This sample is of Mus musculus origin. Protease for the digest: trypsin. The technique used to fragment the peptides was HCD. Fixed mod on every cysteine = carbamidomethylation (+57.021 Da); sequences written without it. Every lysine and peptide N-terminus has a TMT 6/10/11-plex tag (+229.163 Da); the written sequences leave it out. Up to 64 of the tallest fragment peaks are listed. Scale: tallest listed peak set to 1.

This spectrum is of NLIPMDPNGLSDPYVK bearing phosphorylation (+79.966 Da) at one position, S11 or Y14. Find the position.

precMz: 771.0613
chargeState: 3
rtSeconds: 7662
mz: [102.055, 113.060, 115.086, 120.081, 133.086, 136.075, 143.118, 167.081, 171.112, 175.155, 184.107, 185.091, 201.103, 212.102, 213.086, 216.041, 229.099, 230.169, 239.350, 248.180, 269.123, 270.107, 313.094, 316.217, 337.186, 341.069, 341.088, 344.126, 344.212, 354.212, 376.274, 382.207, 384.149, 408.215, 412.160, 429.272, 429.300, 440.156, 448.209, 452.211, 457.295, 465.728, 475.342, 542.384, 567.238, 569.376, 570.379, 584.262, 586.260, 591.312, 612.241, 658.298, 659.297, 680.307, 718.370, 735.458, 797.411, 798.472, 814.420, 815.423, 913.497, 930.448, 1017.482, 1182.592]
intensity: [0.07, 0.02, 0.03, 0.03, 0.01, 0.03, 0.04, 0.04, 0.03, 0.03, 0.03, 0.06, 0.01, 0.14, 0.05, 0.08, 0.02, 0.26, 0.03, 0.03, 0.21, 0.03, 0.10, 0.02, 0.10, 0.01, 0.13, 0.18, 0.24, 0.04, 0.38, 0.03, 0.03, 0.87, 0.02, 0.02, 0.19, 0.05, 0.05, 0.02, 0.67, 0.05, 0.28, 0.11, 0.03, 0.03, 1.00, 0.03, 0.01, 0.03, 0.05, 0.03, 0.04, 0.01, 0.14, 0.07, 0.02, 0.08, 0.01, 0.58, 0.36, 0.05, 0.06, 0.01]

Evidence: y4^2 at 408.215, y3 at 718.370 and y4 at 815.423. Fits Y14. Does not fit S11. The modification is placed on Y14, which gives NLIPMDPNGLSDPY(+79.97)VK.

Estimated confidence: 0.99
What each peak is:
- y1, 376.274
- y2, 475.342
- y3, 718.370
- y4, 815.423
- y4^2, 408.215
- y5, 930.448
- y5^2, 465.728
- y6, 1017.482
- b1, 344.212
- b2, 457.295
- b3, 570.379
- b5, 798.472
- b6, 913.497
- y4-H2O, 797.411
- a1, 316.217
- a2, 429.300
- a3, 542.384
- int GL-CO, 143.118
- int GL, 171.112
- int PN-CO, 184.107
- int DP-CO, 185.091
- int PM-CO, 201.103
- int PN, 212.102
- int DP, 213.086
- int PM, 229.099
- int PNG, 269.123
- int PY(+79.97)-CO, 313.094
- int PY(+79.97), 341.088
- int PMD, 344.126
- int PNGL, 382.207
- int DPNG, 384.149
- int PY(+79.97)V, 440.156
- int PNGLSD, 584.262
- int PMDPNG, 612.241
- Imm-Y, 136.075
- Imm-Y(ph), 216.041
- whole tag, 230.169